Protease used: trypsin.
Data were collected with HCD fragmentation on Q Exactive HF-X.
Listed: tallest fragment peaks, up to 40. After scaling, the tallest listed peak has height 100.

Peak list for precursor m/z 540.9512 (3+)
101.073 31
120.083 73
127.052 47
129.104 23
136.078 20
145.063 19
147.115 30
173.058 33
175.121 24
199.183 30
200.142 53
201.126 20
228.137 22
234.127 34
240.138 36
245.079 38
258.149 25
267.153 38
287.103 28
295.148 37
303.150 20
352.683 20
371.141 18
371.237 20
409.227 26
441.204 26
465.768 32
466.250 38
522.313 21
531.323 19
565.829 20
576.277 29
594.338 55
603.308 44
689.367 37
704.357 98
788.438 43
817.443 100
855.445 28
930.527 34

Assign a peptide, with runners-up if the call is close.
GDNFGSLIITHYQR
Posterior probability: 99%

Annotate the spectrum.
175.121 is y1, 466.250 is y3, 603.308 is y4, 704.357 is y5, 352.683 is y5(2+), 817.443 is y6, 409.227 is y6(2+), 930.527 is y7, 465.768 is y7(2+), 522.313 is y8(2+), 565.829 is y9(2+), 594.338 is y10(2+), 173.058 is b2, 287.103 is b3, 145.063 is a2, 201.126 is internal SL, 240.138 is internal GSL-18, 258.149 is internal GSL, 371.237 is internal GSLI, 101.073 is immonium Q, 120.083 is immonium F, 136.078 is immonium Y

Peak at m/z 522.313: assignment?
m/z 522.313 corresponds to y8(2+), i.e. the last 8 residues (LIITHYQR), charge 2+.

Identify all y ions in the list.
y1, y3, y4, y5, y6, y7, y8, y9 and y10.

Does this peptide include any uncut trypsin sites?
Zero missed sites.